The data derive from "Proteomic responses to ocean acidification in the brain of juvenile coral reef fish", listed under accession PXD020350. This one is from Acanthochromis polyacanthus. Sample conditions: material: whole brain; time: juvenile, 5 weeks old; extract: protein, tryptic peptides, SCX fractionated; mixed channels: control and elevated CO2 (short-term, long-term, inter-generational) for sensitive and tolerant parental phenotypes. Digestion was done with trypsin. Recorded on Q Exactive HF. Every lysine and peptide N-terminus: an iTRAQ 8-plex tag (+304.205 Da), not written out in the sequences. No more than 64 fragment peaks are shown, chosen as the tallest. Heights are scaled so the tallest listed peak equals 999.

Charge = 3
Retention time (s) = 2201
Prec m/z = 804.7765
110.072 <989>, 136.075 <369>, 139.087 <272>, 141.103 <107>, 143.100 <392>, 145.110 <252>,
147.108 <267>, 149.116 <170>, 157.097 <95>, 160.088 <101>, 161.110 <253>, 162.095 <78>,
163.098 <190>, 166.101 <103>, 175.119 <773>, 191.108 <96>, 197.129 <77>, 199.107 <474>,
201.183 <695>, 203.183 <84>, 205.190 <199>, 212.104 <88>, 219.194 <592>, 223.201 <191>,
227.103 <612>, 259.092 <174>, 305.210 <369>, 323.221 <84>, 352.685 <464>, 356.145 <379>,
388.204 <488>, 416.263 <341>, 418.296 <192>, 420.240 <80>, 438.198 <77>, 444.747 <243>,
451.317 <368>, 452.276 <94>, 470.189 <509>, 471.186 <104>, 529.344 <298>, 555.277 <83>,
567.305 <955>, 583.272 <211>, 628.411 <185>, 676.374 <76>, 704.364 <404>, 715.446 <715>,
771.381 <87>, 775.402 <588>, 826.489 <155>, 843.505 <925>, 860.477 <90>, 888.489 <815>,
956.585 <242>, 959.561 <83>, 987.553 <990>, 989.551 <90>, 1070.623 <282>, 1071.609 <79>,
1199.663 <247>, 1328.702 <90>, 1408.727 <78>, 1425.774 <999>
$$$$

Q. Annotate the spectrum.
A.
* 175.119 = y1 +R
* 416.263 = y4 +GAL
* 529.344 = y5 +I
* 628.411 = y6 +V
* 715.446 = y7 +S
* 843.505 = y8 +Q
* 956.585 = y9 +I
* 1070.623 = y10 +N
* 1199.663 = y11 +E
* 1328.702 = y12 +E
* 1425.774 = y13 +P
* 452.276 = b1 +F
* 567.305 = b2 +D
* 704.364 = b3 +H
* 352.685 = b3++
* 775.402 = b4 +A
* 388.204 = b4++
* 888.489 = b5 +L
* 444.747 = b5++
* 987.553 = b6 +V
* 826.489 = y8-NH3
* 1408.727 = y13-NH3
* 676.374 = a3
* 959.561 = a6
* 197.129 = int. VP
* 199.107 = int. PE-CO
* 227.103 = int. PE
* 259.092 = int. EE
* 356.145 = int. PEE
* 470.189 = int. PEEN
* 583.272 = int. PEENI
* 110.072 = H immonium
* 305.210 = tag ion

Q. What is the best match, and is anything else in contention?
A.
1. FDHALVPEENIQSVIGALR (firm)

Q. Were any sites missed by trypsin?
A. No.

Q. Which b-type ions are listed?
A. b1, b2, b3, b4, b5 and b6.